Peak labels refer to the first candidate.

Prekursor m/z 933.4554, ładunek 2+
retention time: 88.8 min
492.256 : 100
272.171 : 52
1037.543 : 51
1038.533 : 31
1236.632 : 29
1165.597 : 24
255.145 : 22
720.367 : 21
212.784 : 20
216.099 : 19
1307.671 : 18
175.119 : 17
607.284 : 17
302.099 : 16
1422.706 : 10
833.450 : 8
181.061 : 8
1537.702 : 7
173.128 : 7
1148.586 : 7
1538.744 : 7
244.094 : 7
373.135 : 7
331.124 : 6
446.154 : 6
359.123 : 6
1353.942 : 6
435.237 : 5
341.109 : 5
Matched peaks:
173.128 → a2+
175.119 → y1+
216.099 → internal-SQ
244.094 → internal-QD
255.145 → y2-NH3+
272.171 → y2+
302.099 → internal-DDA
331.124 → internal-SQD
373.135 → internal-DDAA
435.237 → y3+
446.154 → internal-SQDD
492.256 → y4+
607.284 → y5+
720.367 → y6+
833.450 → y7+
1037.543 → y9+
1148.586 → y10-NH3+
1165.597 → y10+
1236.632 → y11+
1307.671 → y12+
1422.706 → y13+
1537.702 → y14+
Candidates:
- LSQDDAAQGFLLDGYPR 99%
Formula: C82H124N22O28 | Calculated monoisotopic mass: 1864.8955 Da | Precursor error: +0.4 ppm | Share of listed intensity explained: 85% | Bonds covered: 13 of 16 | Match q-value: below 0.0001

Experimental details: The sample was taken from Microbacterium sp. LEw-1055. Sample details: strain: Viu22. The proteins underwent trypsin digestion. Spectrometer: Q Exactive HF.